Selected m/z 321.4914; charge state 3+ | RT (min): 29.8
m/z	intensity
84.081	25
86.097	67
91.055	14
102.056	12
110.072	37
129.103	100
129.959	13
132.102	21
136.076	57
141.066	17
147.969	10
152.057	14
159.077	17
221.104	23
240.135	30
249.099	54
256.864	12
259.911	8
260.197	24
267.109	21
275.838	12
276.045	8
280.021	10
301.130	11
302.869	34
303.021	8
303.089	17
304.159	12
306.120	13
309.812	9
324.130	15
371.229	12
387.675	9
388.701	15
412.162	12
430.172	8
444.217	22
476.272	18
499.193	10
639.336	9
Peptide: GEHYSEKL (prob. 0.99)
Calculated monoisotopic mass: 961.4505 Da; Mass error: +1.9 ppm; Matched intensity: 46%; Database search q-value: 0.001; Stretches of unproven order: G1-E2, S5-E6
Labelled peaks: 84.081 -> K-NH3 immonium, 86.097 -> L/I immonium, 102.056 -> E immonium, 110.072 -> H immonium, 132.102 -> y1, 136.076 -> Y immonium, 159.077 -> a2, 260.197 -> y2, 306.120 -> b3-H2O, 324.130 -> b3, 371.229 -> y3-H2O, 388.701 -> y6++, 412.162 -> int. EHY-H2O, 430.172 -> int. EHY, 444.217 -> y7-H2O++, 476.272 -> y4, 639.336 -> y5

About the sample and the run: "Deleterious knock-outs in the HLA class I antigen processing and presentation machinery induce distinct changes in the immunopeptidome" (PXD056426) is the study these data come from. The sample is from Homo sapiens. Recorded for this sample: strain: HAP1; material: cultured cells; extract: HLA class I immunopeptides (W6/32 immunoprecipitation). Sample preparation did not include digestion with a protease. Instrument used: Q Exactive HF. Fragmentation used: HCD.